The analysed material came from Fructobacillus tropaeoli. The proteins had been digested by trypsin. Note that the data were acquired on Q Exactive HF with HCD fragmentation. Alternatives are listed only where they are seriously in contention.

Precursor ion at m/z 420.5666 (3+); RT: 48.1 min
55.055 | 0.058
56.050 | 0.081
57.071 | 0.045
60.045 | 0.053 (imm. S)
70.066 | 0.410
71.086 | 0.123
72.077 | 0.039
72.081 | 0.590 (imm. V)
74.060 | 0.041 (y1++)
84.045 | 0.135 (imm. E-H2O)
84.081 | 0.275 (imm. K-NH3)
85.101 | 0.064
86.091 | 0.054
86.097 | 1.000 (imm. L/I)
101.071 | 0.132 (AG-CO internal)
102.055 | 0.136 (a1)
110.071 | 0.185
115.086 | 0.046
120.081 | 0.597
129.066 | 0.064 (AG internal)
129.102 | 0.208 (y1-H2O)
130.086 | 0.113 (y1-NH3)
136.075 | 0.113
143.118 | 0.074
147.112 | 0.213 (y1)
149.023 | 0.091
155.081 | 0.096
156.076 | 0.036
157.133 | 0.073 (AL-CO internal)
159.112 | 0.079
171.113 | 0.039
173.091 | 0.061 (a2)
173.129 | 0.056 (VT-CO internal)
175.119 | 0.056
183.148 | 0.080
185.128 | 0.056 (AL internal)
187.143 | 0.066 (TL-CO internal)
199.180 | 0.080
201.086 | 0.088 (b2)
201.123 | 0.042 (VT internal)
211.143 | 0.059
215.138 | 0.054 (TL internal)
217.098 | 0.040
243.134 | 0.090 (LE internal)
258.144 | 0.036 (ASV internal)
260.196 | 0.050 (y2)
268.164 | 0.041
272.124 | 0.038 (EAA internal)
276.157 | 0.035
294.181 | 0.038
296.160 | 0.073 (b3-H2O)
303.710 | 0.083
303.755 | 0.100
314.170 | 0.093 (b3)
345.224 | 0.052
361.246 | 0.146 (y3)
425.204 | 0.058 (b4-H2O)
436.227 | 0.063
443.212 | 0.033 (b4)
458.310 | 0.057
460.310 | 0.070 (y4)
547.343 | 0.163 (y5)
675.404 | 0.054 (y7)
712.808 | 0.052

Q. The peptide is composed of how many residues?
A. Number of residues: 13.

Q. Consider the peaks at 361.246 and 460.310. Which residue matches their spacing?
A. Difference 99.064, in line with valine (V) (residue mass 99.068).

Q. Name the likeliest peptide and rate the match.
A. EALEAAGASVTLK
Est. probability: 99%

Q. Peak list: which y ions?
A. y1, y2, y3, y4, y5 and y7.

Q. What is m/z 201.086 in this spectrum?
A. Peak at m/z 201.086, assigned b2: the first 2 residues (EA), charge 1+.